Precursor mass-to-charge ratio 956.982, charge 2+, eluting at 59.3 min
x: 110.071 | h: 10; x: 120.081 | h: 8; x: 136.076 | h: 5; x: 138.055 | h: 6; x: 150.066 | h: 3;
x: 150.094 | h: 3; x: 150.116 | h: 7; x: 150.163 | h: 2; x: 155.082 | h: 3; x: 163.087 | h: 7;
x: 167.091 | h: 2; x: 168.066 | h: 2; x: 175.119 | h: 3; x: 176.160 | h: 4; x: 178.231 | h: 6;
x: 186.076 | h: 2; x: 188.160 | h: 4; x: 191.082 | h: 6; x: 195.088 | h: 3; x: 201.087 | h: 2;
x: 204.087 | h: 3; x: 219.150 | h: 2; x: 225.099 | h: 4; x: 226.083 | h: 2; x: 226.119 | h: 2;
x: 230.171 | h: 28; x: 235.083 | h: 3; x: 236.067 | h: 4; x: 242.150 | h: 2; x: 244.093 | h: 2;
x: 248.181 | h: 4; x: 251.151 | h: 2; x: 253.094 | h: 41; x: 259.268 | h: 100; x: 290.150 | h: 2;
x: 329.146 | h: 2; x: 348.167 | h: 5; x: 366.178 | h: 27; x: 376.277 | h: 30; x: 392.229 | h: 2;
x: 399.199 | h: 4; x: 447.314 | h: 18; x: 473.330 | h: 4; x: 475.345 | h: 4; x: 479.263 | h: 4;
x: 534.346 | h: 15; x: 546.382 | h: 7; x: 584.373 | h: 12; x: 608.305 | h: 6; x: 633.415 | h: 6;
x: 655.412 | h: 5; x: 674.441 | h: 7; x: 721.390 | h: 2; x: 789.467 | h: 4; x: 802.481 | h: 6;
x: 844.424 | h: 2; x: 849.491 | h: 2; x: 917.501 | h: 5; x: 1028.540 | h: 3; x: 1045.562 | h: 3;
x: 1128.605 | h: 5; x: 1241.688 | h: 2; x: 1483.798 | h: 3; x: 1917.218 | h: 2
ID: DHLLELM(ox)QDFAHAK(tmt) (prob. 90%)
Modifications: oxidation on M7 and a TMT 6/10/11-plex tag on K14; Molecular formula: C82[13C]4H134N21[15N]O25S; Theoretical neutral mass: 1911.9716 Da; Cleavages seen: 12 of 13; Organism: Bacillus subtilis; Observed mass: 1911.949 Da; Order not fixed by the main ion series: D1-H2
Fragment ions:
mz,ion
110.071,imm. H
120.081,imm. F
225.099,a2
230.171,cleaved tag
235.083,b2-18
253.094,b2
348.167,b3-18
366.178,b3
376.277,y1
447.314,y2
479.263,b4
584.373,y3
608.305,b5
655.412,y4
721.390,b6
802.481,y5
917.501,y6
1028.540,y7-17
1045.562,y7
1128.605,y8-64
1241.688,y9-64

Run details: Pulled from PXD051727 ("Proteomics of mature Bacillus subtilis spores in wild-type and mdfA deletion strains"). Source organism: Bacillus subtilis PY79. Sample details: strain: PY79; material: mature spores; extract: high pH reversed-phase peptide fraction; fraction: 2. The proteins were cleaved with trypsin. Spectra were acquired on Orbitrap Fusion.